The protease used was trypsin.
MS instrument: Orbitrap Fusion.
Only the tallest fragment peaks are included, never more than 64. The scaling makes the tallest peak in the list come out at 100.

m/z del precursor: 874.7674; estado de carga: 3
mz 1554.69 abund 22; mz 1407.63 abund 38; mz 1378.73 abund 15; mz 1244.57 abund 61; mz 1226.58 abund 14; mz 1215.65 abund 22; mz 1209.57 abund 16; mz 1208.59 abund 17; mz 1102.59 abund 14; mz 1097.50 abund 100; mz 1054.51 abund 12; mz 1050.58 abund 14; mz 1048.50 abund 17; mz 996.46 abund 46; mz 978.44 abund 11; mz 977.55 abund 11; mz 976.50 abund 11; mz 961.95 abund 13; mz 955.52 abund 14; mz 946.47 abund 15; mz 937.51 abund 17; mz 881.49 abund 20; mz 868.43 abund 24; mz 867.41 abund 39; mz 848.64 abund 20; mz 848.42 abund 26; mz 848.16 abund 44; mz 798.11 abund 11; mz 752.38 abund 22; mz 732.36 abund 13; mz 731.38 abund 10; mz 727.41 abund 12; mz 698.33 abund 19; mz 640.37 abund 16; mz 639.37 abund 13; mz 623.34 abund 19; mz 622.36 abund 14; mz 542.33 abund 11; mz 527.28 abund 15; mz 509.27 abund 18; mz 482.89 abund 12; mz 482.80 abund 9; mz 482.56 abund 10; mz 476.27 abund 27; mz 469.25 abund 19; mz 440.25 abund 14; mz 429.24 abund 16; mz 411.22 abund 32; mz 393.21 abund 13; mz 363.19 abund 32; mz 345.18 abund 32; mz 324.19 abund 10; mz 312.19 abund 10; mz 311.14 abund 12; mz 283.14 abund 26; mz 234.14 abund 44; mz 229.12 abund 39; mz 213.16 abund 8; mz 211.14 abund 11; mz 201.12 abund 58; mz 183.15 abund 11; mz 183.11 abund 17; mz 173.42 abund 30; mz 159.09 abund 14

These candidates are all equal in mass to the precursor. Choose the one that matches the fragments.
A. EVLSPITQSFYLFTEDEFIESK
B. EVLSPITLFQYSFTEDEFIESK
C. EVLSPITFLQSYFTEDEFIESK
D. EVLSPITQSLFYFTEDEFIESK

Option D.

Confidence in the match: confident
Fragment assignments: [(183.15, "internal PI-CO"), (201.12, "a2"), (211.14, "internal PI"), (213.16, "internal VL"), (229.12, "b2"), (234.14, "y2"), (283.14, "internal FY-CO"), (311.14, "internal FY"), (312.19, "internal PIT"), (324.19, "b3-H2O"), (345.18, "y3-H2O"), (363.19, "y3"), (411.22, "b4-H2O"), (429.24, "b4"), (440.25, "internal PITQ"), (476.27, "y4"), (527.28, "internal PITQS"), (623.34, "y5"), (639.37, "b6"), (640.37, "internal PITQSL"), (752.38, "y6"), (867.41, "y7"), (937.51, "b9-H2O"), (955.52, "b9"), (978.44, "y8-H2O"), (996.46, "y8"), (1050.58, "b10-H2O"), (1097.50, "y9"), (1215.65, "b11"), (1226.58, "y10-H2O"), (1244.57, "y10"), (1378.73, "b12"), (1407.63, "y11"), (1554.69, "y12")]